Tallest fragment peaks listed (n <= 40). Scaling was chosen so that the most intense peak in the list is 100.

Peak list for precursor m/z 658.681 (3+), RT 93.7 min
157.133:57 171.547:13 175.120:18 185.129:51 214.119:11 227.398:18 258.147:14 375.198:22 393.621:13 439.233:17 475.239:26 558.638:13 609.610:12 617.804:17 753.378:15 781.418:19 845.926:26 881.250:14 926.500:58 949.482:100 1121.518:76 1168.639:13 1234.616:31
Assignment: ALVGGATGLIGDPSFKDAER, probable, 90%
Theoretical neutral mass: 1973.0218 Da
Share of listed intensity explained: 69%
Bond coverage: 8 of 19
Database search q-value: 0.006
Protein: Tyrosine--tRNA ligase (tyrS, Q04I74)
Position in protein: 67-86
Species: Streptococcus pneumoniae
Precursor neutral mass: 1973.021 Da
Order not shown by the fragments: A1-L2, G4-A6, T7-L9, G11-D12, P13-D17, A18-E19
Fragment assignments:
157.133 57 a2
171.547 13 ?
175.120 18 y1
185.129 51 b2
214.119 11 internal-VGG
227.398 18 ?
258.147 14 ?
375.198 22 y3
393.621 13 ?
439.233 17 ?
475.239 26 y8++
558.638 13 ?
609.610 12 ?
617.804 17 y11++
753.378 15 y14++
781.418 19 ?
845.926 26 y17++
881.250 14 ?
926.500 58 ?
949.482 100 y8
1121.518 76 y10
1168.639 13 ?
1234.616 31 y11

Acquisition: Taxonomy: Streptococcus pneumoniae D39. Cells grown in C+Y to OD600 0.2, detergent lysis and sonication, GFP-Trap pull-down; on-bead miST digestion (deoxycholate, chloroacetamide, Trypsin/LysC), SCX desalting; LC-MS/MS on Orbitrap Exploris 480. Sample details: strain: D39; material: cell lysate; medium: C+Y medium; time: exponential phase (OD600 0.2); extract: GFP-Trap pull-down. Proteolysis was carried out with trypsin. The spectra were recorded on Orbitrap Exploris 480.